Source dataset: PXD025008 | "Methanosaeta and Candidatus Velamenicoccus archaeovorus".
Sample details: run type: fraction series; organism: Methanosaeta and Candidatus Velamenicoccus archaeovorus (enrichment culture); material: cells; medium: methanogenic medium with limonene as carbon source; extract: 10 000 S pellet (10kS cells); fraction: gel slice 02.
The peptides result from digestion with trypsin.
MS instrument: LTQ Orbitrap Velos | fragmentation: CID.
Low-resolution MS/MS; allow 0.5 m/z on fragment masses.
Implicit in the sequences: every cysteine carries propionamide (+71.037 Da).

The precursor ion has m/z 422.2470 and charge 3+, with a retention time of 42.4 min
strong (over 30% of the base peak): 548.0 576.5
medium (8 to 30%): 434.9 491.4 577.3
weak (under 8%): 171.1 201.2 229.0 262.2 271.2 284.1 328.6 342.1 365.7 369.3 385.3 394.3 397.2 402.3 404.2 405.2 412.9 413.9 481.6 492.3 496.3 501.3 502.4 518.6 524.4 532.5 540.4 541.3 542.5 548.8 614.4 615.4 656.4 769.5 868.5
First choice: LGLIVIDEQHK
Estimated probability: 0.99
Runners-up: -
Share of listed intensity explained: 70%
Backbone bonds with an ion: 5 of 10
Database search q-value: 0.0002
Observed mass: 1263.719 Da
Explained peaks: 576.5 -> y10++, 548.0 -> y9++, 491.4 -> y8++ or b9++, 434.9 -> y7++, 656.4 -> y5, 496.3 -> b5, 385.3 -> y6++, 171.1 -> b2, 769.5 -> y6, 397.2 -> b4, 868.5 -> y7